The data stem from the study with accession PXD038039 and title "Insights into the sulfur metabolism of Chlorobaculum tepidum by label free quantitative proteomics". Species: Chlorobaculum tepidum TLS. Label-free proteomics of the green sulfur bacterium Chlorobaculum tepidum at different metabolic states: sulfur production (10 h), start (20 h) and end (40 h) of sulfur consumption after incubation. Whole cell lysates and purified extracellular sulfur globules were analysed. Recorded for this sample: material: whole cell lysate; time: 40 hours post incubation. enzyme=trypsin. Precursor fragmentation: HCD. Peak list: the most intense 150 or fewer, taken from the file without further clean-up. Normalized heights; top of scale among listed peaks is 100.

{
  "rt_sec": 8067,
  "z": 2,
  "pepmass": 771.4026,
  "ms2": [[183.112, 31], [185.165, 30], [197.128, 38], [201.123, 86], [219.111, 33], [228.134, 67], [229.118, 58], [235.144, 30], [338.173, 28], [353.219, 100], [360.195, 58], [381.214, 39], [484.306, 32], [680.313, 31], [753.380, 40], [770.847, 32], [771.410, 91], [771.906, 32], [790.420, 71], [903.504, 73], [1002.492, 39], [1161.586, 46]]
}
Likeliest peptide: (-17.03)-QLGVEELADRPFGK
Certainty: 60%
Also possible: something unlisted (40%)
Measured neutral mass: 1540.791 Da
What each peak is: {"790.420": "y7+", "903.504": "y8+", "1161.586": "y10+", "381.214": "b4+", "197.128": "a2+", "353.219": "a4+"}